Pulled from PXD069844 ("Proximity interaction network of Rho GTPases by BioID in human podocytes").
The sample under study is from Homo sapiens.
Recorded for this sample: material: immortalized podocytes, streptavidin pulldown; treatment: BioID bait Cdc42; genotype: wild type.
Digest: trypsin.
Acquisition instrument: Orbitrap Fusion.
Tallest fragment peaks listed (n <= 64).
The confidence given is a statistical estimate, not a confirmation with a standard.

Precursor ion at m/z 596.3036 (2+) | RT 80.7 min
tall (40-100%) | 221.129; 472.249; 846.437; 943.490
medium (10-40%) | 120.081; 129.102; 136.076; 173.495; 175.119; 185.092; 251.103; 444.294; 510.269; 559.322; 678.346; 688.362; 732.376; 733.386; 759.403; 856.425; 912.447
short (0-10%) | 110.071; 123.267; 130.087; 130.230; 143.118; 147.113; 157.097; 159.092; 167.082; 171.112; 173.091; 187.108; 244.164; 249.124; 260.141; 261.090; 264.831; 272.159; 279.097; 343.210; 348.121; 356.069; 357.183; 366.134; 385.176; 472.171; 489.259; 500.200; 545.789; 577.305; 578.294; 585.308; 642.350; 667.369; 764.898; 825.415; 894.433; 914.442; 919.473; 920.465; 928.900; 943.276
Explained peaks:
175.119 → y1 +R
444.294 → y4 +VVA
559.322 → y5 +D
688.362 → y6 +E
759.403 → y7 +A
846.437 → y8 +S
943.490 → y9 +P
472.249 → y9^2
545.789 → y10^2 +F
249.124 → b2 +TF
221.129 → a2
143.118 → internal-VA-CO
157.097 → internal-PS-CO
167.082 → internal-PS-H2O
171.112 → internal-VA
185.092 → internal-PS
385.176 → internal-PSAE
500.200 → internal-PSAED
120.081 → F immonium
Sequence: TFPSAEDVVAR [99%]
Modified residues: none
Elemental formula: C52H82N14O18
Monoisotopic mass: 1190.5932 Da
Bonds covered: 8 of 10
Source protein: Lysine-specific demethylase PHF2 (PHF2, O75151)
Taxon: Homo sapiens
Neutral mass: 1190.593 Da
Residues whose order the peaks leave open: V8-A10